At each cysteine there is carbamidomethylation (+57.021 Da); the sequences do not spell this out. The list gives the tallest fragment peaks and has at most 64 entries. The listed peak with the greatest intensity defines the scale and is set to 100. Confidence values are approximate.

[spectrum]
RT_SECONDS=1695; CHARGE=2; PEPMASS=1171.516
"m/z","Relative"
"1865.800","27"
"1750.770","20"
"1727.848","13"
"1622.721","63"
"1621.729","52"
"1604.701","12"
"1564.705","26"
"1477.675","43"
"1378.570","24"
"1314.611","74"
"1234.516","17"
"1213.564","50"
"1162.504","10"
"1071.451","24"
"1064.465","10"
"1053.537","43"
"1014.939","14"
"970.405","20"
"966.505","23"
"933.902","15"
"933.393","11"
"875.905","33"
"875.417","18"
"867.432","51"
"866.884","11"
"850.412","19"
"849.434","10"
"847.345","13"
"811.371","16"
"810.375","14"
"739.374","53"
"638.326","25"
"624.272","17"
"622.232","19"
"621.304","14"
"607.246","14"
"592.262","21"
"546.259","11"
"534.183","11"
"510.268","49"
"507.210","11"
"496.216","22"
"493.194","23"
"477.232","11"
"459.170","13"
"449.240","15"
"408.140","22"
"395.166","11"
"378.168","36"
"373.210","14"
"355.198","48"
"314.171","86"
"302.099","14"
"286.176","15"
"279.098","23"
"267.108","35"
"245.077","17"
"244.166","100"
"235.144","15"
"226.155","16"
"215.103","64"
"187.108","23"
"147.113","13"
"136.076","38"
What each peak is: y(2) 244.166, b(3) 314.171, y(11) 1314.611, b(2) 215.103, y(14) 13C 1622.721, y(6) 739.374, y(14) 1621.729, y(7) 867.432, y(10) 1213.564, y(4) 510.268, y(3)-H2O 355.198, y(9) 1053.537, y(12) 1477.675, immonium Y 136.076, int(DVY) 378.168, int(HE) 267.108, y(16) 1865.800, y(13) 1564.705, y(5) 638.326, y(8) 966.505, a(2) 187.108, int(YD) 279.098, int(DVYD) 493.194, int(TQHE) 496.216, int(YDE) 408.140, b(5) 592.262, y(15) 1750.770, y(7)-NH3 850.412, int(DE) 245.077, y(2)-H2O 226.155, y(14)^2 811.371, a(4) 449.240, a(3) 286.176, int(DEG) 302.099, y(3) 373.210, y(5)-NH3 621.304, y(17)^2 1014.939, b(8)-H2O 847.345, y(1) 147.113, y(14)-NH3 1604.701, int(QHE) 395.166, y(15)-H2O^2 866.884, int(VYDE) 507.210, b(4) 477.232, precursor-H2O^2 1162.504, y(18)^2 1064.465
ID: VDVYDEGSYTCSVQTQHEPK
Probability: 99%
Mods: only the fixed ones; Chemical formula: C99H148N26O38S; Explained intensity: 82%; Bonds covered: 18 of 19; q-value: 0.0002; Taxon: Homo sapiens; Neutral mass: 2341.017 Da; Order not fixed by the main ion series: V1-D2

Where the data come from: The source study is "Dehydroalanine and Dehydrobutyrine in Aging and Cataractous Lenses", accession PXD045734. Sampled organism(s): Homo sapiens. Recorded for this sample: material: lens fiber cells; extract: urea-insoluble fraction. Protease: trypsin. Mass spectrometer Q Exactive, fragmentation HCD.